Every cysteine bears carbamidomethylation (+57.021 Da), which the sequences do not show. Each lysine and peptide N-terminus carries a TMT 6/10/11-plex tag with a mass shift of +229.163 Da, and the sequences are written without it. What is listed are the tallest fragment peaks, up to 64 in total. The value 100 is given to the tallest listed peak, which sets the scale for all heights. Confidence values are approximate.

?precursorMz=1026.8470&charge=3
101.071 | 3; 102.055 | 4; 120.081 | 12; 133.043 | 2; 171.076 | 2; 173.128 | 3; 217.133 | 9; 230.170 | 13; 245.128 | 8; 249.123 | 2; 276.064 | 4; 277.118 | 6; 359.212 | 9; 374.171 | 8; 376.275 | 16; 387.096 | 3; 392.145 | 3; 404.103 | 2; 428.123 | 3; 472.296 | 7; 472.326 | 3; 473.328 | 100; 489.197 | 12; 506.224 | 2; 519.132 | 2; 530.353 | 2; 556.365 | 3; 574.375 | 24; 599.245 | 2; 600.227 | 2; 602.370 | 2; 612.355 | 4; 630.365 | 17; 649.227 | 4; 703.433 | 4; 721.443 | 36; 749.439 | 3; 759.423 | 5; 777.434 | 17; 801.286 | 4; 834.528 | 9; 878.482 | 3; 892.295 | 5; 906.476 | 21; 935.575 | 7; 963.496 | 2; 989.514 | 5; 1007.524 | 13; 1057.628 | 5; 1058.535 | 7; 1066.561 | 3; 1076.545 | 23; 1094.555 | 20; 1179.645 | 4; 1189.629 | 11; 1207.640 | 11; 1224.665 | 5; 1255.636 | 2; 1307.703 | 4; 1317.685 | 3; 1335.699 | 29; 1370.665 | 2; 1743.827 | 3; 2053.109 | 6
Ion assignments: [(101.071, "Q immonium"), (102.055, "E immonium"), (120.081, "F immonium"), (133.043, "C(cam) immonium"), (217.133, "internal PF-CO"), (230.170, "cleaved tag"), (245.128, "internal PF"), (249.123, "internal TF"), (276.064, "internal DC"), (277.118, "internal FE"), (359.212, "b1"), (374.171, "internal PFE"), (376.275, "y1"), (392.145, "internal FED"), (472.296, "b2"), (473.328, "y2"), (489.197, "internal PFED"), (556.365, "y3-H2O"), (574.375, "y3"), (602.370, "a4"), (612.355, "b4-H2O"), (630.365, "b4"), (649.227, "internal PFEDC"), (703.433, "y4-H2O"), (721.443, "y4"), (749.439, "a5"), (759.423, "b5-H2O"), (777.434, "b5"), (834.528, "y5"), (878.482, "a6"), (906.476, "b6"), (935.575, "y6"), (989.514, "b7-H2O"), (1007.524, "b7"), (1066.561, "a8"), (1076.545, "b8-H2O"), (1094.555, "b8"), (1179.645, "a9"), (1189.629, "b9-H2O"), (1207.640, "b9"), (1255.636, "y8"), (1307.703, "a10"), (1317.685, "b10-H2O"), (1335.699, "b10"), (1370.665, "y9"), (1743.827, "y12")]
Best match: EIGTFETSIQPFEDCCTIFTPK (prob. 99%)
Calculated mass: 3077.5132 Da
Precursor mass error: +2.0 ppm
Backbone bonds with an ion: 17 of 21
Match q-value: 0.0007
Protein match: Probable tRNA sulfurtransferase (thiI, Q931P5)
Residues: 330-351
Protein's organism: Staphylococcus aureus

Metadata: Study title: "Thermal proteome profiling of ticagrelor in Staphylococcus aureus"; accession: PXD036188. This sample is of Staphylococcus aureus origin. Recorded for this sample: tmt mix: ticagrelor doses and temperatures (2D thermal proteome profiling). The enzyme used for digestion was trypsin. Note that the instrument was Q Exactive.